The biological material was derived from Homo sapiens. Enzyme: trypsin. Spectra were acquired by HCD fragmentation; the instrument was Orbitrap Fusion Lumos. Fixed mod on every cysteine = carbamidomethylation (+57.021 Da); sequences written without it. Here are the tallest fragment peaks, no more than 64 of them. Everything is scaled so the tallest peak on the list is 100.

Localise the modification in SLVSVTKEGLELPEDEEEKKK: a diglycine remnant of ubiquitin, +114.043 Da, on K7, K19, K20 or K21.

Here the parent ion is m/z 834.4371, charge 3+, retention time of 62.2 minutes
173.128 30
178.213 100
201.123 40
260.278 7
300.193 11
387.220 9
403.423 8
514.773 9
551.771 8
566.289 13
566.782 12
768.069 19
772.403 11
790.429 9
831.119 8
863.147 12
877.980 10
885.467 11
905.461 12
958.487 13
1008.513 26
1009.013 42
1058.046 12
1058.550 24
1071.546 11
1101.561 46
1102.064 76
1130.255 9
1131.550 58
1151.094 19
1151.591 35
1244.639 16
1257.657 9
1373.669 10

With the modification at K7, the peptide reads SLVSVTK[GG]EGLELPEDEEEKKK. There is a fit between y9++ at 566.289, y9+ at 1131.550 and y10+ at 1244.639 and K7, and none between y9++ at 566.289, y9+ at 1131.550 and y10+ at 1244.639 and K19. The modification must be on K7, not on K20, to fit y9++ at 566.289, y9+ at 1131.550 and y10+ at 1244.639. The ion evidence from y9++ at 566.289, y9+ at 1131.550 and y10+ at 1244.639 matches a modified K7 and not a modification on K21.

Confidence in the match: firm
Labelled peaks: 173.128 -> a2+ | 201.123 -> b2+ | 300.193 -> b3+ | 387.220 -> b4+ | 566.289 -> y9++ | 772.403 -> y13++ | 790.429 -> y6+ | 905.461 -> y7+ | 1008.513 -> y16++ | 1009.013 -> y16++ 13C | 1058.046 -> y17++ | 1058.550 -> y17++ 13C | 1101.561 -> y18++ | 1102.064 -> y18++ 13C | 1131.550 -> y9+ | 1151.094 -> y19++ | 1151.591 -> y19++ 13C | 1244.639 -> y10+ | 1257.657 -> b11+ | 1373.669 -> y11+